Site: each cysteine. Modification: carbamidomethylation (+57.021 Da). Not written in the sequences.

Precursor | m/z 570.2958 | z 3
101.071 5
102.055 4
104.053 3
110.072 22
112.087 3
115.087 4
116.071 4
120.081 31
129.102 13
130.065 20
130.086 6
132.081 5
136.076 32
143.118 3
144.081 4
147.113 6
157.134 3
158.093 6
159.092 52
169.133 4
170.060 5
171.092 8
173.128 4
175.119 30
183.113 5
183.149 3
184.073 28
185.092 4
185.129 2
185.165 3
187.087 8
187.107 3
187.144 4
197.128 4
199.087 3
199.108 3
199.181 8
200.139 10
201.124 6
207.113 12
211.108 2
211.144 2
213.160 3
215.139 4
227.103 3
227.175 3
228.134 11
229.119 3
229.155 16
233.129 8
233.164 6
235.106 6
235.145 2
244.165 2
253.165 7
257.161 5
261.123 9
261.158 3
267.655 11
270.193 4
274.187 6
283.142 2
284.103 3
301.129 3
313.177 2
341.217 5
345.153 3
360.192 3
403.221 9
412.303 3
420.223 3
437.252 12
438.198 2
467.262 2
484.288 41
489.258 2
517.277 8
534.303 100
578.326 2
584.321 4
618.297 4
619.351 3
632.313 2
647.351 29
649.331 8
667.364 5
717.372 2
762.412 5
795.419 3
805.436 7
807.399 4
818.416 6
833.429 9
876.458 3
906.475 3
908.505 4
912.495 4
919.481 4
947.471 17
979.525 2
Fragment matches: y1 (175.119); y2 (274.187); y3 (437.252); y4 (534.303); y4 2+ (267.655); y5 (649.331); y6 (762.412); y7 (876.458); b2 (270.193); b4 (484.288); b5 (647.351); b6 (833.429); b7 (947.471); y1-NH3 (158.093); y2-NH3 (257.161); y3-NH3 (420.223); y4-NH3 (517.277); b2-NH3 (253.165); b4-NH3 (467.262); a6 (805.436); a7 (919.481); internal NL-CO (200.139); internal LD-CO (201.124); internal NL (228.134); internal LD (229.119); internal PY-CO (233.129); internal PY (261.123); internal WN (301.129); internal PYV (360.192); Imm-R-NH3 (112.087); Imm-Y (136.076); Imm-W (159.092)
Interpretation: LRVDYWNLDPYVR - confident
PTMs: none
Elemental formula: C80H117N21O21
Matched intensity: 55%
Bonds covered: 10 of 12
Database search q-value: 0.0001
Protein: CRAL/TRIO domain-containing protein (NCU06877, V5IM77)
Protein's organism: Neurospora crassa
Neutral mass: 1707.866 Da
Order taken from the database: L1-R2, V3-D4

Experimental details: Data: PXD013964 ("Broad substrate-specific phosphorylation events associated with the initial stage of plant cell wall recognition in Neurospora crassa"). The sample was taken from Neurospora crassa. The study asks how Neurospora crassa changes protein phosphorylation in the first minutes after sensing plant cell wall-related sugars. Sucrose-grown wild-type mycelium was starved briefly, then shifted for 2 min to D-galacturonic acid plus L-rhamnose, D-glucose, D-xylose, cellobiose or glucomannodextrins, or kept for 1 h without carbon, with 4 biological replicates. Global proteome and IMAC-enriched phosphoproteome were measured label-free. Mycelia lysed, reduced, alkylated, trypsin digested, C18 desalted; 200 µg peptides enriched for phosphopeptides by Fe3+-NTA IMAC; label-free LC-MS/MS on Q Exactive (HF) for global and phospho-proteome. Sample details: strain: FGSC 2489; genotype: wild type; medium: Vogel's salts, pre-grown on 2% sucrose; treatment: glucomannodextrins; dose: 2 mM; time: 2 minute. Protease for the digest: trypsin.